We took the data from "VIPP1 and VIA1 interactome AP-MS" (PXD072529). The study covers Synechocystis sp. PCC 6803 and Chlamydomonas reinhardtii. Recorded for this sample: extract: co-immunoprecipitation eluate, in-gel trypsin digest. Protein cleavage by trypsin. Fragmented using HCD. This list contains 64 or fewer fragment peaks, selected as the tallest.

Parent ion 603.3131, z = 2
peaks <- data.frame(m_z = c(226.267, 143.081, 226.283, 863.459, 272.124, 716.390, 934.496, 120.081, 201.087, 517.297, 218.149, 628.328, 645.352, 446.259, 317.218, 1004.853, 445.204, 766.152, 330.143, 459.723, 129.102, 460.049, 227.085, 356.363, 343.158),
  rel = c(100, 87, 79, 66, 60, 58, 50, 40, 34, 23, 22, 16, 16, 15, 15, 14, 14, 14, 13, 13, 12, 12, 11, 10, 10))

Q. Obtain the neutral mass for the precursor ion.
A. 1204.612 Da, found by subtracting 1.00728 from the m/z and multiplying the difference by 2.

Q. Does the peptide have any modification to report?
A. No modifications to list.

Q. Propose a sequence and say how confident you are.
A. AAEAFAQAEVAK
Confidence in the match: 0.99

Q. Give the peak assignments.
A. {"143.081": "b2", "863.459": "y8", "272.124": "b3", "716.390": "y7", "934.496": "y9", "120.081": "imm F", "201.087": "int(AE)", "517.297": "y5", "218.149": "y2", "628.328": "y6-17", "645.352": "y6", "446.259": "y4", "317.218": "y3", "129.102": "y1-18", "343.158": "b4"}

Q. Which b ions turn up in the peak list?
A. b2, b3 and b4.

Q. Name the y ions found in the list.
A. y2, y3, y4, y5, y6, y7, y8 and y9.

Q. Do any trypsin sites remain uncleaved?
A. Count: 0.